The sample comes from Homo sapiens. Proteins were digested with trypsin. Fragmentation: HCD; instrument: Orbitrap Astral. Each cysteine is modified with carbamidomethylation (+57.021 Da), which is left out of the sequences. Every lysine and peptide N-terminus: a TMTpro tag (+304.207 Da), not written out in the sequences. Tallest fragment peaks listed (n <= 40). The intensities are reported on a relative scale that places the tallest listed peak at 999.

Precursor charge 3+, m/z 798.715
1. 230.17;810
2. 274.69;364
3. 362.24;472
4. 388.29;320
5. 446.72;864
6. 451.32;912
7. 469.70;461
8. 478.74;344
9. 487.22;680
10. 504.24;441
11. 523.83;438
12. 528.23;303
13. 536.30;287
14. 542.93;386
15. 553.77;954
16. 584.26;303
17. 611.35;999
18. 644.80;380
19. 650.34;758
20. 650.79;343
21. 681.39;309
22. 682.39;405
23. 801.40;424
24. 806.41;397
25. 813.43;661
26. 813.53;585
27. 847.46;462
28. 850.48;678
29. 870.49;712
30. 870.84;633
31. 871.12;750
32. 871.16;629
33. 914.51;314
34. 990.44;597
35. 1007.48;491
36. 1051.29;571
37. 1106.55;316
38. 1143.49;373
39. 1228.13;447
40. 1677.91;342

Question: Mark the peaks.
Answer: b1 at 362.24 | y1 at 451.32 | b3 at 536.30 | y2 at 611.35 | y8++ at 644.80 | b4 at 650.34 | y3 at 682.39 | y4 at 813.43 | b7-NH3 at 990.44 | b7 at 1007.48 | b8 at 1106.55

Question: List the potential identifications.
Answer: GSSNNQDVVTCDMACK
ID confidence: firm

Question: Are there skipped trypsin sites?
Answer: No missed sites.